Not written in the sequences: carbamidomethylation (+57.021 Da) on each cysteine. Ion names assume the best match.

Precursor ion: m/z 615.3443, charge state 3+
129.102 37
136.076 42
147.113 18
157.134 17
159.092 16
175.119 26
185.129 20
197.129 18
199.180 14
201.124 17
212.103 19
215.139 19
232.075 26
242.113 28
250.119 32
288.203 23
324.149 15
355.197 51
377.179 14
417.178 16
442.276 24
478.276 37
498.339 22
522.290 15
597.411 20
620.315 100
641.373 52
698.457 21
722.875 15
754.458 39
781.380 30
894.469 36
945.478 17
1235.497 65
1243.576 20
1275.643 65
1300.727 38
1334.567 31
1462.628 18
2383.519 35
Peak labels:
ion	m/z
y1	175.119
y4	498.339
y5	597.411
y6	698.457
b3	377.179
a2	250.119
Y immonium	136.076
Peptide: NYVVHHADLPTVIIPR, 75%
Measured neutral mass: 1843.011 Da

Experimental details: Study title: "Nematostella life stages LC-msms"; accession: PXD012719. Sampled organism(s): Nematostella vectensis. Protease used: trypsin. Source instrument: Q Exactive. Processing: isotope clusters collapsed and converted to charge 1; other peaks left as measured.